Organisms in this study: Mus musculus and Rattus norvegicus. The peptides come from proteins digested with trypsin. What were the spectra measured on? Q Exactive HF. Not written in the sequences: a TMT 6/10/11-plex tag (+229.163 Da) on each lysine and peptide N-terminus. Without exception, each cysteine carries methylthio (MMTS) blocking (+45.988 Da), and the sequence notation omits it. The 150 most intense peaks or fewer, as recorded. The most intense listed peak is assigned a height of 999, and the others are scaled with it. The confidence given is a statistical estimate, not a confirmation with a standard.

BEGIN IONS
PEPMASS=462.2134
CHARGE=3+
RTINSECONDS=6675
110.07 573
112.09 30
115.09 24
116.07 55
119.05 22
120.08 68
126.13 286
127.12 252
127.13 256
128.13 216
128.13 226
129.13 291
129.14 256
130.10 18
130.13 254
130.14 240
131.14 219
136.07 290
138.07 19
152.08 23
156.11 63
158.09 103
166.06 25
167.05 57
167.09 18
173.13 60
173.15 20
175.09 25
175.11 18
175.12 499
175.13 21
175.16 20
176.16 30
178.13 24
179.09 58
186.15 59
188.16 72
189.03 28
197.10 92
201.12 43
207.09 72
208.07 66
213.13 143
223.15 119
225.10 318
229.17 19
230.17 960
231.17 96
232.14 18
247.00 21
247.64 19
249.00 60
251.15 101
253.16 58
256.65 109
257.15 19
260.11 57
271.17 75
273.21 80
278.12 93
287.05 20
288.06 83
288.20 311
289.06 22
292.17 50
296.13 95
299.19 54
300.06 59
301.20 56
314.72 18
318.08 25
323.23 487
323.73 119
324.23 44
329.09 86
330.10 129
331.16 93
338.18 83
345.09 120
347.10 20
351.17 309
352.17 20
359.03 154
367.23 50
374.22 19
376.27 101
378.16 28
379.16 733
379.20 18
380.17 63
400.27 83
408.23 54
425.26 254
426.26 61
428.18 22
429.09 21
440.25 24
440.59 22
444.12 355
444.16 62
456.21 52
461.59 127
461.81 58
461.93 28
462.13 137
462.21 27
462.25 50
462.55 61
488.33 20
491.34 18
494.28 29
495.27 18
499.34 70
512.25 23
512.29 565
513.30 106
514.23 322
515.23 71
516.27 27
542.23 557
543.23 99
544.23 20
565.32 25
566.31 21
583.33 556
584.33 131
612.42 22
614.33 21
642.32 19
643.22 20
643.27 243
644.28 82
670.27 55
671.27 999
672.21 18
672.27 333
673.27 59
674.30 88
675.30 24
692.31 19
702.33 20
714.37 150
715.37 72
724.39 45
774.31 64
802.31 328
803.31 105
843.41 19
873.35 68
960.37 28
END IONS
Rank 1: CYEMASHLR
Certainty: 0.99
Mods: only the fixed ones
Formula: C55[13C]4H94N15[15N]O16S3
Calculated monoisotopic mass: 1383.6300 Da
Explained intensity: 74%
Measured neutral mass: 1383.618 Da
Labelled peaks: H immonium (110.07), R-NH3 immonium (112.09), tag reporter (126.13), tag reporter (127.12), tag reporter (127.13), tag reporter (128.13), tag reporter (128.13), tag reporter (129.13), tag reporter (129.14), tag reporter (130.13), tag reporter (130.14), tag reporter (131.14), Y immonium (136.07), y1-NH3 (158.09), y1 (175.12), internal-SH-CO (197.10), internal-SH-H2O (207.09), y3^2 (213.13), internal-HL-CO (223.15), internal-SH (225.10), whole tag (230.17), whole tag isotope (231.17), y4-H2O^2 (247.64), internal-HL (251.15), y4^2 (256.65), y4^2 isotope (257.15), y2-NH3 (271.17), internal-ASH-H2O (278.12), y2 (288.20), y5^2 (292.17), internal-ASH (296.13), internal-SHL (338.18), a1 (351.17), a1 isotope (352.17), b1 (379.16), b1 isotope (380.17), y3-NH3 (408.23), y3 (425.26), y3 isotope (426.26), precursor-H2O^3 (456.21), precursor^3 (462.21), y4-H2O (494.28), y4-NH3 (495.27), y4 (512.29), y4 isotope (513.30), a2 (514.23), a2 isotope (515.23), b2 (542.23), b2 isotope (543.23), y5-H2O (565.32), y5-NH3 (566.31), y5 (583.33), y5 isotope (584.33), a3 (643.27), a3 isotope (644.28), b3 (671.27), b3 isotope (672.27), b3 2nd isotope (673.27), y6 (714.37), y6 isotope (715.37), a4 (774.31), b4 (802.31), b4 isotope (803.31), y7 (843.41), b5 (873.35), b6 (960.37)